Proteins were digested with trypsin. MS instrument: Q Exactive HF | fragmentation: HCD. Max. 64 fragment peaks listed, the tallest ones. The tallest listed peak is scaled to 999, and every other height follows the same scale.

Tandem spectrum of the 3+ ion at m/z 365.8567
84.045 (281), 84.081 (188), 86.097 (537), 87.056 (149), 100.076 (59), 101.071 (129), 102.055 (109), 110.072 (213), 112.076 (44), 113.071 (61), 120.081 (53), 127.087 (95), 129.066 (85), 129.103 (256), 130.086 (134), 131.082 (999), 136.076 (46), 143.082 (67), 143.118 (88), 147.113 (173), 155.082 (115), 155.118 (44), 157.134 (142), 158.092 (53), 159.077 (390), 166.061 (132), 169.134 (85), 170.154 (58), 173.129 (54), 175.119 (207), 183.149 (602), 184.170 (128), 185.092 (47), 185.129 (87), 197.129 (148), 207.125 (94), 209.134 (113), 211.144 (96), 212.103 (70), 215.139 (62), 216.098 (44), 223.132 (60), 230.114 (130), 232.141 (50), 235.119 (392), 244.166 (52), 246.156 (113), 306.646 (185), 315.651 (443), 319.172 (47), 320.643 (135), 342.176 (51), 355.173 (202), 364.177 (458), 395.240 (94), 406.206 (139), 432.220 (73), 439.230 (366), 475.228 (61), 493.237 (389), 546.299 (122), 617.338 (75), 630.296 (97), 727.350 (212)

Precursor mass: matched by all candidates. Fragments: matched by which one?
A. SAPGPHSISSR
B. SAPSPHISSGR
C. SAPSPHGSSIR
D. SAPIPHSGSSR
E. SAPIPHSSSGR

Candidate E. The number of matched b and y ions is 2 for A, 5 for B, 2 for C, 8 for D and 10 for E.

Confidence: secure, 99%
What each peak is:
y(1): 175.119
y(2): 232.141
y(3): 319.172
y(4): 406.206
y(5): 493.237
y(6): 630.296
y(6)++: 315.651
y(7): 727.350
y(7)++: 364.177
b(2): 159.077
y(1)-NH3: 158.092
y(5)-H2O: 475.228
y(6)-H2O++: 306.646
y(7)-H2O++: 355.173
a(2): 131.082
internal PI-CO: 183.149
internal PH-CO: 207.125
internal PI: 211.144
internal PH: 235.119
imm L/I: 86.097
imm H: 110.072